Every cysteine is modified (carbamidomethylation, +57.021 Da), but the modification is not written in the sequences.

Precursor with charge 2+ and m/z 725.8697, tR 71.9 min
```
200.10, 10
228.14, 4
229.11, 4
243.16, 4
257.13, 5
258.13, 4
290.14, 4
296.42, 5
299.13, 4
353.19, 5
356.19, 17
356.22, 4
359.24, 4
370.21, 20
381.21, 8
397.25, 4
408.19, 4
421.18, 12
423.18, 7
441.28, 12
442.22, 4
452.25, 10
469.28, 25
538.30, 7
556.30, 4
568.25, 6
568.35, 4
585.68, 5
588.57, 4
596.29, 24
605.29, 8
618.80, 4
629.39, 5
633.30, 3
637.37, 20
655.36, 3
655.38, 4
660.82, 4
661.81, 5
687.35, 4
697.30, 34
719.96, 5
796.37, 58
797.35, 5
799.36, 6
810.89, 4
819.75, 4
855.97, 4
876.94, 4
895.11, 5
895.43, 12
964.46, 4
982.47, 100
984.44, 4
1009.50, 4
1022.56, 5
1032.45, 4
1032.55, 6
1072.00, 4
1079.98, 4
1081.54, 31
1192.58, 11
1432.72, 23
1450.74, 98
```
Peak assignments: 290.14 (y2 +DR), 421.18 (y3 +M), 568.25 (y4 +F), 697.30 (y5 +E), 796.37 (y6 +V), 895.43 (y7 +V), 982.47 (y8 +S), 1081.54 (y9 +V), 605.29 (y10^2 +Q), 370.21 (b4), 469.28 (b5 +V), 556.30 (b6 +S), 655.38 (b7 +V), 964.46 (y8-H2O), 1192.58 (y10-NH3), 596.29 (y10-H2O^2), 660.82 (y12-NH3^2), 353.19 (b4-NH3), 452.25 (b5-NH3), 538.30 (b6-H2O), 637.37 (b7-H2O), 441.28 (a5), 1450.74 (prec), 356.19 (internal-GAQV)
Possible peptides:
* LGAQVSVVEFMDR (prob. 99%)
Elemental formula: C63H103N17O20S | Calculated mass: 1449.7286 Da | Mass error: -2.6 ppm | Intensity explained: 72% | Measured neutral mass: 1449.725 Da

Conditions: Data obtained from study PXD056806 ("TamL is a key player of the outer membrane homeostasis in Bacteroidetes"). The sample analysed here came from Flavobacterium johnsoniae. The sample: medium: CYE medium. Digested with trypsin. The instrument used was timsTOF Pro.